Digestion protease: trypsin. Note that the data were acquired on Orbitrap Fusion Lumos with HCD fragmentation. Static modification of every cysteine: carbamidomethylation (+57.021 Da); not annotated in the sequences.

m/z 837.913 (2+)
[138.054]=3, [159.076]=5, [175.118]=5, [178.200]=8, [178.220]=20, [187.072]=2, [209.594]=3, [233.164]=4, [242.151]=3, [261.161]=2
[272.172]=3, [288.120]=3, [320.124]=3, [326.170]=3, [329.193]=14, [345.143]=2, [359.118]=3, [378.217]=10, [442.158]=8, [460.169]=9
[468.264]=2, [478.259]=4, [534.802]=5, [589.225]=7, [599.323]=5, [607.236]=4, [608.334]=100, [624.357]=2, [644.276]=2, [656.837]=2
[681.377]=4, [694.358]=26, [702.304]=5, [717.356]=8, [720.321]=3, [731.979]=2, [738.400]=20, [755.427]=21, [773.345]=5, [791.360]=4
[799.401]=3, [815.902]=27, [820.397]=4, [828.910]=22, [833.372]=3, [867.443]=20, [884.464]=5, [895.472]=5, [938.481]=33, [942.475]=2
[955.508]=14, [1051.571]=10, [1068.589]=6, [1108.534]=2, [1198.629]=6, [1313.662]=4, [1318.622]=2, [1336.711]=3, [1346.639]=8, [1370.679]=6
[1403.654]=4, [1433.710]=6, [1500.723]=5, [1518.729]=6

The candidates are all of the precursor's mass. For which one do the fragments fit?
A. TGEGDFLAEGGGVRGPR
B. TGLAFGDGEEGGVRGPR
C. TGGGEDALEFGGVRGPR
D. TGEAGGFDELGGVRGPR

Select A (TGEGDFLAEGGGVRGPR).

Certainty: almost certain, 99%
Fragment assignments: 159.076: b(2), 175.118: y(1), 187.072: internal GE, 233.164: internal FL-CO, 261.161: internal FL, 272.172: y(2), 288.120: b(3), 320.124: internal GDF, 329.193: y(3), 345.143: b(4), 359.118: internal GEGD, 378.217: y(8)++, 442.158: b(5)-H2O, 460.169: b(5), 468.264: y(4)-NH3, 478.259: y(10)++, 534.802: y(11)++, 589.225: b(6)-H2O, 599.323: y(12)-H2O++, 607.236: b(6), 608.334: y(12)++, 624.357: y(6)-NH3, 656.837: y(13)-H2O++, 681.377: y(7)-NH3, 694.358: y(14)++, 702.304: b(7)-H2O, 720.321: b(7), 738.400: y(8)-NH3, 755.427: y(8), 773.345: b(8)-H2O, 791.360: b(8), 828.910: p-H2O++, 867.443: y(9)-NH3, 884.464: y(9), 938.481: y(10)-NH3, 955.508: y(10), 1051.571: y(11)-NH3, 1068.589: y(11), 1198.629: y(12)-NH3, 1313.662: y(13)-NH3, 1346.639: b(14), 1370.679: y(14)-NH3, 1403.654: b(15), 1500.723: b(16)